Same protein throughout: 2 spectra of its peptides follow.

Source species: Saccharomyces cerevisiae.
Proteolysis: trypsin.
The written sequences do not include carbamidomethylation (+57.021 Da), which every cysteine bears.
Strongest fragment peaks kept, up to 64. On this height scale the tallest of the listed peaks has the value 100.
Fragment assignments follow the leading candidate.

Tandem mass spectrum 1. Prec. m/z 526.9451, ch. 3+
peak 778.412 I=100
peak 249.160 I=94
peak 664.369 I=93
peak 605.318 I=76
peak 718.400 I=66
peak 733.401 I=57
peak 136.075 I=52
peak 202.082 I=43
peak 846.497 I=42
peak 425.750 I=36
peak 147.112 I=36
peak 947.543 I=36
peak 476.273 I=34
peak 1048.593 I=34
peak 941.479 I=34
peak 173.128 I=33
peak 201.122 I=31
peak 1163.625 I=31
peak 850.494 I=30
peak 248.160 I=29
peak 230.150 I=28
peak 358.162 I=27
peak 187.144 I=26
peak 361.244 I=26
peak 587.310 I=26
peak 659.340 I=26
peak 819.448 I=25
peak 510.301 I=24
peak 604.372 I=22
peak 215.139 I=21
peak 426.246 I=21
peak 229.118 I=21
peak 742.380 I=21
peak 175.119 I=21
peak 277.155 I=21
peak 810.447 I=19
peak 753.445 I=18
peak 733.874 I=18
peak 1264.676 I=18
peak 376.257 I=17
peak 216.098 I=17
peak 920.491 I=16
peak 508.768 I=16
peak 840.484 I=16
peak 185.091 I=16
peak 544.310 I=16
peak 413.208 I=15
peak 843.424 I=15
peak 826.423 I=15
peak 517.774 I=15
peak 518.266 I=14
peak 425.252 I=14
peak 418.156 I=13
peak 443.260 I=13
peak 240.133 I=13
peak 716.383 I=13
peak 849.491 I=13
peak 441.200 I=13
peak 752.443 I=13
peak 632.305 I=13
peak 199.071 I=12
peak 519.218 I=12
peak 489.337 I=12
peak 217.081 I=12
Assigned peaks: 147.112 (y1+), 230.150 (y2-H2O+), 248.160 (y2+), 358.162 (LED internal), 361.244 (y3+), 418.156 (SNTD internal), 425.252 (b4-H2O+), 443.260 (b4+), 476.273 (y4+), 518.266 (y9++), 544.310 (b5+), 587.310 (y5-H2O+), 605.318 (y5+), 659.340 (b6+), 718.400 (y6+), 742.380 (b7-H2O+), 819.448 (y7+), 843.424 (b8-H2O+), 920.491 (y8+)
Top hit: KISNTDTTLEDLTK
Confidence: confident
Alternatives: -

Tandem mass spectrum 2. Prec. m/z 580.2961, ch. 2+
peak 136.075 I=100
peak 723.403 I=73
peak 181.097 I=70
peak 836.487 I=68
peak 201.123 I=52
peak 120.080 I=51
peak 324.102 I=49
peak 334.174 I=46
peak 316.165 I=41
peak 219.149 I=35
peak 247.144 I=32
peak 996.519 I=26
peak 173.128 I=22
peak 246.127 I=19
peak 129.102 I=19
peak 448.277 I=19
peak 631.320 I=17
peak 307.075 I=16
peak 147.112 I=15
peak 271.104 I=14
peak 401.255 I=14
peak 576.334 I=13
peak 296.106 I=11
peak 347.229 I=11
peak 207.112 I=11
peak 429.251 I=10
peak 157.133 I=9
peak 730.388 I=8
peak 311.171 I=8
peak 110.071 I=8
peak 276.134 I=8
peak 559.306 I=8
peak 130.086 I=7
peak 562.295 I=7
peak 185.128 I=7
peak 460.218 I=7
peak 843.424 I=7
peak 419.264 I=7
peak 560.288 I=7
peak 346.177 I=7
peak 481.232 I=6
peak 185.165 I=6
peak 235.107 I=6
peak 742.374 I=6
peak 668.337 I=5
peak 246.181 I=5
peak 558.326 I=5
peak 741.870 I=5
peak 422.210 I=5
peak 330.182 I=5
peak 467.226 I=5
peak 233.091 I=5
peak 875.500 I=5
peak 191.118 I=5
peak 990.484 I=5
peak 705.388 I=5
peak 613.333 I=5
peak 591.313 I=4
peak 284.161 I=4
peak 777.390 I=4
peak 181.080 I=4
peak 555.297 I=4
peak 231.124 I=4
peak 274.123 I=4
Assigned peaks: 120.080 (F immonium), 129.102 (y1-H2O+), 130.086 (y1-NH3+), 136.075 (Y immonium), 147.112 (y1+), 173.128 (TV-CO internal), 201.123 (TV internal), 246.127 (CI-CO internal), 246.181 (y2+), 274.123 (CI internal), 276.134 (FQ internal), 296.106 (a2+), 324.102 (b2+), 347.229 (y3+), 448.277 (y4+), 558.326 (y5-H2O+), 559.306 (y5-NH3+), 576.334 (y5+), 705.388 (y6-H2O+), 723.403 (y6+), 836.487 (y7+), 996.519 (y8+)
Top hit: YCIFQTTVK
Confidence: confident
Alternatives: -

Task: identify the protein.
eIF-2-alpha kinase activator GCN1 (GCN1, P33892).